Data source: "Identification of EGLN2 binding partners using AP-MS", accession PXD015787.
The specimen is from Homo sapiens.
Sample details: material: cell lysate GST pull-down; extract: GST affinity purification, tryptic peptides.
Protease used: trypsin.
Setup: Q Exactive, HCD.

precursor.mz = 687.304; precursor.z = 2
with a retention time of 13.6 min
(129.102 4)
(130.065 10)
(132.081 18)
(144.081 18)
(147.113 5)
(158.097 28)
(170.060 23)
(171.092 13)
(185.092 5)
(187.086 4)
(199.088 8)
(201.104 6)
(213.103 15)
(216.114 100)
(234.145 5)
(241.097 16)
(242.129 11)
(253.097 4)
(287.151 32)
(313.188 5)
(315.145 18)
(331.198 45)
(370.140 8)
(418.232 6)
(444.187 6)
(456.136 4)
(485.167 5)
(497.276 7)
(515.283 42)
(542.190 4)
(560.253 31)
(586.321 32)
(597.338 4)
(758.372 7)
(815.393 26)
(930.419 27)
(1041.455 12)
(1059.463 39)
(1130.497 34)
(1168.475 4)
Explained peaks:
147.11 y1 +K
234.15 y2 +S
331.20 y3 +P
418.23 y4 +S
515.28 y5 +P
586.32 y6 +A
758.37 y8 +GD
815.39 y9 +G
930.42 y10 +D
1059.46 y11 +E
1130.50 y12 +A
315.15 b2 +(+57.02)-WA
444.19 b3 +E
129.10 y1-H2O
313.19 y3-H2O
497.28 y5-H2O
1041.46 y11-H2O
216.11 a1
287.15 a2
185.09 int(PS)
Putative IDs:
* (+57.02)-WAEDGGDAPSPSK, 0.75